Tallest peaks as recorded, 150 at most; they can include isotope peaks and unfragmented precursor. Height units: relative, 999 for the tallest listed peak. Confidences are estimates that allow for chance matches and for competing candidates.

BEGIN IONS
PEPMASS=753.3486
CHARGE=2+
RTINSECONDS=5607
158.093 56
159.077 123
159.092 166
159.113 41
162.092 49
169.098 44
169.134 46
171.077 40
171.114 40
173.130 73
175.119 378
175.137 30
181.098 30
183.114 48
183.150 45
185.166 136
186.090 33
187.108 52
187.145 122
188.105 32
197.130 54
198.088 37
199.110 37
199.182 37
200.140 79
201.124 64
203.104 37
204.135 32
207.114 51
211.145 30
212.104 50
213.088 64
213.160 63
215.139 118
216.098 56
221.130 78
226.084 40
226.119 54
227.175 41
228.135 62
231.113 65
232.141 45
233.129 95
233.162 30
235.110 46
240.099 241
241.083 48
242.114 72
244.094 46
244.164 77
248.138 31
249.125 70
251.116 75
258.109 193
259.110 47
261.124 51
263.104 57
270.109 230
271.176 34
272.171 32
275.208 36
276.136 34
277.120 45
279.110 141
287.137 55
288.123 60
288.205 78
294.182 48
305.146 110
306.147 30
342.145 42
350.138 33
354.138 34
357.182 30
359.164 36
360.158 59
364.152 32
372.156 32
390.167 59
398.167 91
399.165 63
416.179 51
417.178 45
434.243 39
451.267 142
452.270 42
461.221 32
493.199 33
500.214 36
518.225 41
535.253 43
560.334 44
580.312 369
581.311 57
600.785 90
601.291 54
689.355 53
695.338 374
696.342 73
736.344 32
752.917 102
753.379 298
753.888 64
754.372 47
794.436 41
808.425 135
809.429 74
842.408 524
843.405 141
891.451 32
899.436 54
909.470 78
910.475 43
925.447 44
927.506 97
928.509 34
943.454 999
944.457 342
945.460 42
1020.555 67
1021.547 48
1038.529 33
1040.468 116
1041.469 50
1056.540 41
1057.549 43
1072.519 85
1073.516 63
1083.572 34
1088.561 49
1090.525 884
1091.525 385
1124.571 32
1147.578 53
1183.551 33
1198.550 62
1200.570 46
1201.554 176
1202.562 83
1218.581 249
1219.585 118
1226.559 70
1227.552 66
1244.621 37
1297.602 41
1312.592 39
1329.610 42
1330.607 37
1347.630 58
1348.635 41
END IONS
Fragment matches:
m/z 943.454: y7
m/z 1090.525: y8
m/z 842.408: y6
m/z 1091.525: y8 isotope
m/z 175.119: y1
m/z 695.338: y5
m/z 580.312: y4
m/z 944.457: y7 isotope
m/z 1218.581: y9
m/z 240.099: internal EQ-18
m/z 270.109: b3-18
m/z 258.109: internal EQ
m/z 1201.554: y9-17
m/z 451.267: y3
m/z 843.405: y6 isotope
m/z 159.077: b2
m/z 1219.585: y9 isotope
m/z 398.167: b4-18
m/z 600.785: y9-18^2+
m/z 1072.519: y8-18
m/z 1202.562: y9-17 isotope
m/z 288.205: y2
m/z 221.130: internal FT-28
m/z 696.342: y5 isotope
m/z 249.125: internal FT
m/z 231.113: internal FT-18
m/z 1073.516: y8-18 isotope
m/z 288.123: b3
m/z 1347.630: y10
m/z 263.104: internal FD
m/z 581.311: y4 isotope
m/z 158.093: y1-17
m/z 601.291: y9-18^2+ isotope
m/z 416.179: b4
m/z 259.110: internal EQ isotope
m/z 1200.570: y9-18
m/z 235.110: internal FD-28
m/z 925.447: y7-18
m/z 1329.610: y10-18
m/z 945.460: y7 2nd isotope
m/z 452.270: y3 isotope
m/z 1348.635: y10 isotope
m/z 434.243: y3-17
m/z 1330.607: y10-18 isotope
m/z 271.176: y2-17
m/z 276.136: internal QF
m/z 493.199: internal TFDE
m/z 364.152: internal TFD
Rank 1: GTEQFTFDEYLR (confident, 99%)
Theoretical neutral mass: 1504.6834 Da; Precursor error: -0.5 ppm; Intensity explained: 57%; Bonds covered: 10 of 11

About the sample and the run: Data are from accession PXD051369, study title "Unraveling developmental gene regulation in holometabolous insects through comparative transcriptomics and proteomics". This one is from Bombyx mori. Sample details: material: whole animal; time: pupa, day 3 post-pupation; stage: pupa. Digestion enzyme: trypsin. These are HCD spectra acquired on Orbitrap Exploris 480.